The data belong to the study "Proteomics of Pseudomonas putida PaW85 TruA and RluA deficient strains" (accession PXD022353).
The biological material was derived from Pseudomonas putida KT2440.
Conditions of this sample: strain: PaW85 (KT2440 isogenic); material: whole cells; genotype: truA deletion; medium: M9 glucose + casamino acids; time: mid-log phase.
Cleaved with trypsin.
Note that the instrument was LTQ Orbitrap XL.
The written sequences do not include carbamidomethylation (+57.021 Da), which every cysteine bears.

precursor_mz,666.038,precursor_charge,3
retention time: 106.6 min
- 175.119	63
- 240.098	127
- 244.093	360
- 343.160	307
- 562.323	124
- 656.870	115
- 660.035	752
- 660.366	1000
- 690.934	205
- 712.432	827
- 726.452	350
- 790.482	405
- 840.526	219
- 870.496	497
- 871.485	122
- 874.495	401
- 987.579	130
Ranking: {"QQCGAAGIELKKPEVLVR": "90%"}
Modified residues: only the fixed ones
Molecular formula: C86H150N26O26S
Theoretical neutral mass: 1995.0935 Da
Share of listed intensity explained: 74%
Bond coverage: 7 of 17
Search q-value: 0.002
Neutral mass: 1995.092 Da
Order not shown by the fragments: G4-A5, G7-K11, P13-V17
Matched peaks:
660.366: precursor-17^3
712.432: y6
660.035: precursor-18^3
870.496: y16^2
790.482: y15^2
726.452: y13^2
840.526: y7
690.934: y12^2
240.098: b2-17
175.119: y1